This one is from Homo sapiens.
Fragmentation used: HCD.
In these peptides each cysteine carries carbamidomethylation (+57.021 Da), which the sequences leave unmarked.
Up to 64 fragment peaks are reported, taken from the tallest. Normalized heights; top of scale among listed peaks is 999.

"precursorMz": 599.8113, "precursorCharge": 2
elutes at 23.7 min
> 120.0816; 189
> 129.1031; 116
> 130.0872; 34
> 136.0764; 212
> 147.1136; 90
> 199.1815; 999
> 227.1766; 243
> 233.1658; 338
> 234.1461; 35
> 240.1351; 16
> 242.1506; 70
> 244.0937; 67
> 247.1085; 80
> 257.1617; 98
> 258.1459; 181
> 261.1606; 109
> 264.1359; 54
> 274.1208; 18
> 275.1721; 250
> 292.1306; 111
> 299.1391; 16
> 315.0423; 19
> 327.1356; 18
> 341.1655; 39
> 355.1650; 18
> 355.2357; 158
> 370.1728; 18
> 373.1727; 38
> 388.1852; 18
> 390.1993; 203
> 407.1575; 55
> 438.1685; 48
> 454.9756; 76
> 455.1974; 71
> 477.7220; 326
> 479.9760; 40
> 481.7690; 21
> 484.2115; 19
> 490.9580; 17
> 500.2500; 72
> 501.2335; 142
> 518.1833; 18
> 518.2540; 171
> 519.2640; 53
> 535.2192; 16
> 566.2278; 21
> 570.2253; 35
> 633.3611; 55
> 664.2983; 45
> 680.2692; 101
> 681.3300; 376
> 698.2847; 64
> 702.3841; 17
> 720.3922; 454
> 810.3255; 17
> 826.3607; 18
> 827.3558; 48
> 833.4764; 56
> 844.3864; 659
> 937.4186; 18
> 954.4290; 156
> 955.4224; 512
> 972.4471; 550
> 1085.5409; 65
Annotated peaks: 147.1136 [y(1) +K] | 275.1721 [y(2) +Q] | 390.1993 [y(3) +D] | 518.2540 [y(4) +Q] | 681.3300 [y(5) +Y] | 341.1655 [y(5)++] | 844.3864 [y(6) +Y] | 972.4471 [y(7) +Q] | 1085.5409 [y(8) +I] | 227.1766 [b(2) +LI] | 355.2357 [b(3) +Q] | 129.1031 [y(1)-H2O] | 130.0872 [y(1)-NH3] | 257.1617 [y(2)-H2O] | 258.1459 [y(2)-NH3] | 373.1727 [y(3)-NH3] | 500.2500 [y(4)-H2O] | 501.2335 [y(4)-NH3] | 664.2983 [y(5)-NH3] | 827.3558 [y(6)-NH3] | 954.4290 [y(7)-H2O] | 955.4224 [y(7)-NH3] | 477.7220 [y(7)-H2O++] | 199.1815 [a(2)] | 242.1506 [int. IQ] | 244.0937 [int. QD] | 264.1359 [int. QY-CO] | 292.1306 [int. QY] | 299.1391 [int. YY-CO] | 327.1356 [int. YY] | 407.1575 [int. YQD] | 455.1974 [int. QYY] | 535.2192 [int. YQDQ] | 570.2253 [int. YYQD] | 136.0764 [immonium Y]
Top hit: LIQYYQDQK, secure, 99%
PTMs: none; Precursor error: +4.2 ppm; Matched intensity: 76%; Backbone bonds with an ion: 8 of 8; Taxon: Homo sapiens; Neutral mass: 1197.608 Da; Residues the ladder does not order: none